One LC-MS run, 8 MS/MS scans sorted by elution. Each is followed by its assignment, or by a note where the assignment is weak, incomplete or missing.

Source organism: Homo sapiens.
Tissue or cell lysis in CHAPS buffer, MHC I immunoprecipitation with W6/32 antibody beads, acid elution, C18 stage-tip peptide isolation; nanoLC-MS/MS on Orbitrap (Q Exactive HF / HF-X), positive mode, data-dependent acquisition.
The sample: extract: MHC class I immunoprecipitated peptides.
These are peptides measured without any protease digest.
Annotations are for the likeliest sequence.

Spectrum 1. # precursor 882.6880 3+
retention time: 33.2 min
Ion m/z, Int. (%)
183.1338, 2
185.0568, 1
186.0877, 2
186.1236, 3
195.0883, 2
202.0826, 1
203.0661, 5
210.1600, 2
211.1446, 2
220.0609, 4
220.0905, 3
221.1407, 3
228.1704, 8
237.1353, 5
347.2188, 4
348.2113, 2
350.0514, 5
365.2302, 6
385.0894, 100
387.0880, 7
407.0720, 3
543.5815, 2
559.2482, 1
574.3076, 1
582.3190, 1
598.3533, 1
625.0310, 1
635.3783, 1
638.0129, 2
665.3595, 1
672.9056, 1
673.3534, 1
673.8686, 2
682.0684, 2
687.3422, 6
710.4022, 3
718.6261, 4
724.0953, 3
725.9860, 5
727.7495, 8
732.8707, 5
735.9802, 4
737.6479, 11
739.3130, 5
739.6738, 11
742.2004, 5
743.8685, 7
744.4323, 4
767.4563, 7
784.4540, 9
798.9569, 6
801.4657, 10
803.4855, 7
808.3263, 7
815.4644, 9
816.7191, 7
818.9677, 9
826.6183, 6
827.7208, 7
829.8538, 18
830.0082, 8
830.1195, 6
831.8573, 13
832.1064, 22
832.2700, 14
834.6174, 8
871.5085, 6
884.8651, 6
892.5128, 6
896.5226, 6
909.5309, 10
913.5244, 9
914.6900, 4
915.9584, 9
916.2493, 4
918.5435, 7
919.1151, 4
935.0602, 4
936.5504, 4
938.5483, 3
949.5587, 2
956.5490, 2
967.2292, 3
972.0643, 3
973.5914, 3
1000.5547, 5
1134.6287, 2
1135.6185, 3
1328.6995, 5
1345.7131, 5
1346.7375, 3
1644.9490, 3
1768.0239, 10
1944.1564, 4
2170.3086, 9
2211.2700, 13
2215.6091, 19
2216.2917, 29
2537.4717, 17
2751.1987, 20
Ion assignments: no assignments
Call: no peptide assigned

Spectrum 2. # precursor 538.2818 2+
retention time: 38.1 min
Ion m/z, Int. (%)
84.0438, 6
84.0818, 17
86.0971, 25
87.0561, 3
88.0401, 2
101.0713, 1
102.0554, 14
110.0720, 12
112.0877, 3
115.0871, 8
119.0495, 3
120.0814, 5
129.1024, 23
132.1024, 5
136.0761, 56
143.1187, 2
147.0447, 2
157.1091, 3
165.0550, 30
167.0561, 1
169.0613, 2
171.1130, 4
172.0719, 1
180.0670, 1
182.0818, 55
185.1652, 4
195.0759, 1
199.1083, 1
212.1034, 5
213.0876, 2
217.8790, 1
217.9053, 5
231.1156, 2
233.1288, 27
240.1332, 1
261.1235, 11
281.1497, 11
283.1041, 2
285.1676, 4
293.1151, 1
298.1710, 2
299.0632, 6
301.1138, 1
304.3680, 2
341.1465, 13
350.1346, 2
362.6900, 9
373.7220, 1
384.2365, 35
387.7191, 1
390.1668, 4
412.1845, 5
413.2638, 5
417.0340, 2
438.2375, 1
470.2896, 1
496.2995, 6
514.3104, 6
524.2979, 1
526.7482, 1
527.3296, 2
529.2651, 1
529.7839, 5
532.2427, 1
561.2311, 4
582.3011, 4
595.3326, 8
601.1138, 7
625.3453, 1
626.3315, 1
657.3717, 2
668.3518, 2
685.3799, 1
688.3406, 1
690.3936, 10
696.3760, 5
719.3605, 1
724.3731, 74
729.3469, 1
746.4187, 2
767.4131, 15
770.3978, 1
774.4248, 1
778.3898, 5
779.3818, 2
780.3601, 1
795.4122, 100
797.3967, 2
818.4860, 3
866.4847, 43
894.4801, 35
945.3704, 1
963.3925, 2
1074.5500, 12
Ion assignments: 182.0818 -> y1, 281.1497 -> y2, 384.2365 -> b3, 595.3326 -> b5, 298.1710 -> b5^2, 724.3731 -> b6, 362.6900 -> b6^2, 795.4122 -> b7, 894.4801 -> b8, 778.3898 -> b7-NH3, 696.3760 -> a6, 767.4131 -> a7, 866.4847 -> a8, 143.1187 -> AV-CO internal, 171.1130 -> AV internal, 212.1034 -> PN internal, 341.1465 -> PNE internal, 412.1845 -> PNEA internal, 84.0438 -> immonium E-H2O, 87.0561 -> immonium N, 101.0713 -> immonium Q, 102.0554 -> immonium E, 112.0877 -> immonium R-NH3, 136.0761 -> immonium Y
Call: RVQPNEAVY
Probability: 90%

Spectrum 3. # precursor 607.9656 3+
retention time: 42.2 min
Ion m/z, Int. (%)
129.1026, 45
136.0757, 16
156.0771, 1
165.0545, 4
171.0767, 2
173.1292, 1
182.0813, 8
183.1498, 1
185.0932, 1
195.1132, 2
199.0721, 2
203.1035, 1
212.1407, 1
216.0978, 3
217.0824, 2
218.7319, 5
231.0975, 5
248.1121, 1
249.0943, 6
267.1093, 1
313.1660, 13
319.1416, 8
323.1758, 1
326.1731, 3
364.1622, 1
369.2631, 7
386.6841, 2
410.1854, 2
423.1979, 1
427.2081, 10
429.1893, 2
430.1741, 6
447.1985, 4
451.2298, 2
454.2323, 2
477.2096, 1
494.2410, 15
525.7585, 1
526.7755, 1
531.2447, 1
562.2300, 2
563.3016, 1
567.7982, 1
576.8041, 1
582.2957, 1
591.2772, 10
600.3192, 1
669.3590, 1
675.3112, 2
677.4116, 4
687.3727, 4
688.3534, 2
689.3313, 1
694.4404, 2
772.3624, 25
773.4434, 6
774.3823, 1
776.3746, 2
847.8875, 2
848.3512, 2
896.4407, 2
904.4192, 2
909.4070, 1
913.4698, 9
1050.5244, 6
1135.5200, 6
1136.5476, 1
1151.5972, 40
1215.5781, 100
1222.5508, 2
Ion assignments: no assignments
Call: unknown

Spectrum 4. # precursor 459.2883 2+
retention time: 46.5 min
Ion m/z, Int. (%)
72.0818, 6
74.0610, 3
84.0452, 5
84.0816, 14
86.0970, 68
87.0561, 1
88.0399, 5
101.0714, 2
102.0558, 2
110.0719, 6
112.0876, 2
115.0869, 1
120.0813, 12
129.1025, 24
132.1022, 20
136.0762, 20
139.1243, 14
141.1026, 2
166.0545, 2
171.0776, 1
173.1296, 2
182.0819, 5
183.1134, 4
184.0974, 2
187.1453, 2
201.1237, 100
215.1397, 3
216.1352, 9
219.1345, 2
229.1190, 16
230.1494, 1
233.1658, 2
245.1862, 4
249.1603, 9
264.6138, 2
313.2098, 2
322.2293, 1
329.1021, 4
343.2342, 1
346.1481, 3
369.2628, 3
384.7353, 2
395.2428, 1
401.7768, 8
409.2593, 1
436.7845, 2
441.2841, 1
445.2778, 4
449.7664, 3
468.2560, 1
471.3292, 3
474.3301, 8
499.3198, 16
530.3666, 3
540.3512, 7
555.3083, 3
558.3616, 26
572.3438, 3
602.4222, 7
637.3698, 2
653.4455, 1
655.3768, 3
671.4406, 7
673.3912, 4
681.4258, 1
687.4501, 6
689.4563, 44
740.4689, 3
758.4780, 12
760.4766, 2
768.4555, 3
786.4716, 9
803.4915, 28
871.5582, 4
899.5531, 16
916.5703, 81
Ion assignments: 132.1022 -> y1, 245.1862 -> y2, 474.3301 -> y4, 602.4222 -> y5, 689.4563 -> y6, 401.7768 -> y7^2, 229.1190 -> b2, 572.3438 -> b5, 673.3912 -> b6, 786.4716 -> b7, 671.4406 -> y6-H2O, 555.3083 -> b5-NH3, 655.3768 -> b6-H2O, 768.4555 -> b7-H2O, 384.7353 -> b7-H2O^2, 88.0399 -> a1, 201.1237 -> a2, 758.4780 -> a7, 187.1453 -> TL-CO internal, 215.1397 -> TL internal, 216.1352 -> SK internal, 230.1494 -> KT internal, 343.2342 -> KTL internal, 445.2778 -> SKKT internal, 471.3292 -> KKTL internal, 74.0610 -> immonium T, 84.0816 -> immonium K-NH3, 86.0970 -> immonium L/I
Call: DLSKKTLL
Probability: 98%

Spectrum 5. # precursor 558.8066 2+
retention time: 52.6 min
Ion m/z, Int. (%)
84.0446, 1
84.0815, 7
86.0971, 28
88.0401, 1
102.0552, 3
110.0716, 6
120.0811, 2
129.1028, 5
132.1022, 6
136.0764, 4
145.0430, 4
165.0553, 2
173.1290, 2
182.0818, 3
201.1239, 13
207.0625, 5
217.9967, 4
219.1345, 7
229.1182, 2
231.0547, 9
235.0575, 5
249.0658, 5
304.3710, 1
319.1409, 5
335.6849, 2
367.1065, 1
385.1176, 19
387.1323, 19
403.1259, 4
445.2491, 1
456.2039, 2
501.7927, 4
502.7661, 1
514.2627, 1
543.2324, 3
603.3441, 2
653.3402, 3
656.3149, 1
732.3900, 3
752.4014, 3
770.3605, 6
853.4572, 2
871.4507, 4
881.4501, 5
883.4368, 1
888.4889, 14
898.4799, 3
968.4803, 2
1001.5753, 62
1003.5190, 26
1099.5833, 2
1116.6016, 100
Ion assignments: 132.1022 -> y1, 219.1345 -> y2, 603.3441 -> y5, 732.3900 -> y6, 888.4889 -> y7, 1001.5753 -> y8, 229.1182 -> b2, 514.2627 -> b4, 335.6849 -> b5^2, 898.4799 -> b7, 653.3402 -> b5-NH3, 752.4014 -> b6-NH3, 881.4501 -> b7-NH3, 968.4803 -> b8-NH3, 88.0401 -> a1, 201.1239 -> a2, 1116.6016 -> parent, 84.0446 -> immonium E-H2O, 86.0971 -> immonium L/I, 102.0552 -> immonium E
Call: DIRERVESL
Probability: 99%

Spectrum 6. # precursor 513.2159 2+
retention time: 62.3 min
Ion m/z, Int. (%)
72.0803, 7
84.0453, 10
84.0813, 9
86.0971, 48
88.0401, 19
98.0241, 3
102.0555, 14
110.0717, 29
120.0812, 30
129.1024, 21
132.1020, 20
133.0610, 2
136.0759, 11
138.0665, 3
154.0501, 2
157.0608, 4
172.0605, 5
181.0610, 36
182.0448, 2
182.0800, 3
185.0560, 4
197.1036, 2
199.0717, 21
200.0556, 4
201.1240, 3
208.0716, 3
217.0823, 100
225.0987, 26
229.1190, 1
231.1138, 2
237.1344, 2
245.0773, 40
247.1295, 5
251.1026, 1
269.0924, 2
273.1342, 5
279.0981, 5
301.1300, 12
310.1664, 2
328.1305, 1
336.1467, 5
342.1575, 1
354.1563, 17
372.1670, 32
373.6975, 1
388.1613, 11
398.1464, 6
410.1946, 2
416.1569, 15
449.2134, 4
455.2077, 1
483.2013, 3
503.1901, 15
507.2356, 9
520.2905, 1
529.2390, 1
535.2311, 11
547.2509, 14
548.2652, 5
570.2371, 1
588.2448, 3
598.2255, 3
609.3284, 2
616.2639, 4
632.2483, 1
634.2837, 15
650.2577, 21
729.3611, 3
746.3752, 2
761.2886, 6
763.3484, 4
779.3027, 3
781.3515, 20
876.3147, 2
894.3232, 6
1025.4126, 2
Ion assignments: 132.1020 -> y1, 247.1295 -> y2, 410.1946 -> y3, 547.2509 -> y4, 634.2837 -> y5, 781.3515 -> y6, 245.0773 -> b2, 779.3027 -> b6, 894.3232 -> b7, 229.1190 -> y2-H2O, 529.2390 -> y4-H2O, 763.3484 -> y6-H2O, 598.2255 -> b5-H2O, 761.2886 -> b6-H2O, 876.3147 -> b7-H2O, 88.0401 -> a1, 217.0823 -> a2, 197.1036 -> SH-CO internal, 225.0987 -> SH internal, 251.1026 -> YD-CO internal, 273.1342 -> HY-CO internal, 279.0981 -> YD internal, 301.1300 -> HY internal, 354.1563 -> FSH-H2O internal, 372.1670 -> FSH internal, 388.1613 -> SHY internal, 416.1569 -> HYD internal, 503.1901 -> SHYD internal, 535.2311 -> FSHY internal, 84.0453 -> immonium E-H2O, 86.0971 -> immonium L/I, 102.0555 -> immonium E, 110.0717 -> immonium H, 120.0812 -> immonium F, 136.0759 -> immonium Y
Call: DEFSHYDL
Probability: 95%

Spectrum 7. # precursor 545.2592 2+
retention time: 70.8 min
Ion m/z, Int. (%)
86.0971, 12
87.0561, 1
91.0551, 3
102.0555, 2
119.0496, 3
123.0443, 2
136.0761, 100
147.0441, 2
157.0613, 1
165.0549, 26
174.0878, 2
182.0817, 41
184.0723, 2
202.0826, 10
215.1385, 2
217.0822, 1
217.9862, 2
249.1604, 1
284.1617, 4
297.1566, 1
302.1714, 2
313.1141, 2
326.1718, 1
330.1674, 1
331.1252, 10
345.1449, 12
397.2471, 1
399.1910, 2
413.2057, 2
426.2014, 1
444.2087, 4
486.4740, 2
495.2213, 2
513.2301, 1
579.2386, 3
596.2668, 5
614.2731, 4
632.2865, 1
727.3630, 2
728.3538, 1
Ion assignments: 182.0817 -> y1, 345.1449 -> y2, 202.0826 -> b2, 331.1252 -> b3, 444.2087 -> b4, 632.2865 -> b6, 184.0723 -> b2-H2O, 313.1141 -> b3-H2O, 426.2014 -> b4-H2O, 614.2731 -> b6-H2O, 727.3630 -> b7-H2O, 728.3538 -> b7-NH3, 87.0561 -> a1, 174.0878 -> a2, 215.1385 -> IT internal, 217.0822 -> SE internal, 284.1617 -> ITS-H2O internal, 302.1714 -> ITS internal, 330.1674 -> SEI internal, 86.0971 -> immonium L/I, 102.0555 -> immonium E, 136.0761 -> immonium Y
Call: NSEITSLYY
Probability: 98%

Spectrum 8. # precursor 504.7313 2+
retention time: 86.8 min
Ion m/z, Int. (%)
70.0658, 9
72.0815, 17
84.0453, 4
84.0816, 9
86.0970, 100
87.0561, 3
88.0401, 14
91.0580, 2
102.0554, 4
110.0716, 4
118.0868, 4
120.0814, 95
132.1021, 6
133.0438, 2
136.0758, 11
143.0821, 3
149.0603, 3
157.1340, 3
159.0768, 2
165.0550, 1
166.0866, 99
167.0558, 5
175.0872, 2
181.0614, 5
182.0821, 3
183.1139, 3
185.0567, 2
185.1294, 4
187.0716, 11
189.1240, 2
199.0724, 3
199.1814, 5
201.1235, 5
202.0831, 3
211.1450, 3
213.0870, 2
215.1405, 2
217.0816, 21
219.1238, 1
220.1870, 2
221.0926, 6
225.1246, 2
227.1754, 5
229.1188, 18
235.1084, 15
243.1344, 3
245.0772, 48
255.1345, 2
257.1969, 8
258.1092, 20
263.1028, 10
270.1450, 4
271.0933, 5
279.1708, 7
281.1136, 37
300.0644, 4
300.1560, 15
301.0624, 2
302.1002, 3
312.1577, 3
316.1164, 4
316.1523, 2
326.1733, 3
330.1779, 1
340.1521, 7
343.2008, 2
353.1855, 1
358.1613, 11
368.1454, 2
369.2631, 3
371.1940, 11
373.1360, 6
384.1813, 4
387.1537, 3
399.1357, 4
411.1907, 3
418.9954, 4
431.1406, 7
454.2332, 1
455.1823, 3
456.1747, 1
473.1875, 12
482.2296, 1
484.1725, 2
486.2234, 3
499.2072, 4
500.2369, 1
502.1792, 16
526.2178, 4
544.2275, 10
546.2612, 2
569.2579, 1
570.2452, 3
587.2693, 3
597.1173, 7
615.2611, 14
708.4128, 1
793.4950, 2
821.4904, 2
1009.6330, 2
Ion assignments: 166.0866 -> y1, 281.1136 -> y2, 245.0772 -> b2, 358.1613 -> b3, 473.1875 -> b4, 544.2275 -> b5, 615.2611 -> b6, 263.1028 -> y2-H2O, 340.1521 -> b3-H2O, 455.1823 -> b4-H2O, 526.2178 -> b5-H2O, 88.0401 -> a1, 217.0816 -> a2, 587.2693 -> a6, 143.0821 -> AA internal, 157.1340 -> AL-CO internal, 159.0768 -> DA-CO internal, 185.1294 -> AL internal, 187.0716 -> DA internal, 201.1235 -> ID-CO internal, 215.1405 -> EI-CO internal, 225.1246 -> EI-H2O internal, 229.1188 -> ID internal, 243.1344 -> EI internal, 258.1092 -> DAA internal, 300.1560 -> IDA internal, 371.1940 -> IDAA internal, 84.0453 -> immonium E-H2O, 86.0970 -> immonium L/I, 102.0554 -> immonium E, 120.0814 -> immonium F
Call: DEIDAALDF
Probability: 98%